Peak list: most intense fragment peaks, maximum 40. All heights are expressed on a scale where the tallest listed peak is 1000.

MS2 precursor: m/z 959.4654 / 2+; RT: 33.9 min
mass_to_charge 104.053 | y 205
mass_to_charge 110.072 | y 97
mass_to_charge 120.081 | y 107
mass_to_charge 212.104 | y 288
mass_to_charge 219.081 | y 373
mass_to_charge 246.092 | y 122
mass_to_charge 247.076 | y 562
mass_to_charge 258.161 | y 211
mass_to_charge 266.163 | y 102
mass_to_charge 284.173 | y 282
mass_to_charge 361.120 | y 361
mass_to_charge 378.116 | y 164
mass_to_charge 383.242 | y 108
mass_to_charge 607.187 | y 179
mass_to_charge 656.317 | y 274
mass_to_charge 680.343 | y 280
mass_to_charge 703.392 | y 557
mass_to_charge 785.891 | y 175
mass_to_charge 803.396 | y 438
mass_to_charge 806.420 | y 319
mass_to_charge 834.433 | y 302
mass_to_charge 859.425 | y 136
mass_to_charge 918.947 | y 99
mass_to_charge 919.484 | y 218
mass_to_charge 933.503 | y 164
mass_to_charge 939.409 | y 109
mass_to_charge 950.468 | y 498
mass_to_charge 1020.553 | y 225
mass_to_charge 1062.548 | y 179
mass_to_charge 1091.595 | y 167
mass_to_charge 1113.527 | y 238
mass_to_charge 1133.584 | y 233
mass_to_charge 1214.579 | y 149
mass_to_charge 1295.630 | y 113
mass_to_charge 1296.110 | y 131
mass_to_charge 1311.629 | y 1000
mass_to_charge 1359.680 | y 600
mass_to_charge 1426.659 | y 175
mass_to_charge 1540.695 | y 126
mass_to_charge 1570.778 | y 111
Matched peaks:
104.053  immonium M
120.081  immonium F
680.343  y12^2
703.392  y6
785.891  y14^2
834.433  y7
859.425  y15^2
933.503  y8
950.468  prec-H2O^2
1062.548  y9
1133.584  y10
1359.680  y12
1570.778  y14
Call: AEFPNPEAEVMPGQFVR [99%]
Elemental formula: C86H128N22O26S; Precursor error: +3.7 ppm; Matched intensity: 35%; Protein match: Efflux transporter, RND family, MFP subunit (DVU_0060, Q72G03); Species: Nitratidesulfovibrio vulgaris; Residues whose order the peaks leave open: A1-E2, P4-N5, P6-E7, P12-R17
Likely interfering peptide: DMMNDPTYFGTMMVHK/2 at m/z 959.41, with b2 247.076, y2 284.173, b3 378.116, y3 383.242, b5 607.187, y7 803.396, y9 1113.527, y10 1214.579, y11 1311.629, y12 1426.659, y13 1540.695

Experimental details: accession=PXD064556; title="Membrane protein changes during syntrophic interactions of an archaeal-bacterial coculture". Species in the dataset: Nitratidesulfovibrio vulgaris str. Hildenborough and Methanococcus maripaludis S2. Recorded for this sample: material: whole cells; medium: CCMA medium, anaerobic, 37 °C; time: stationary phase. Digestion enzyme: trypsin. Run on Orbitrap Exploris 480, fragmented with HCD.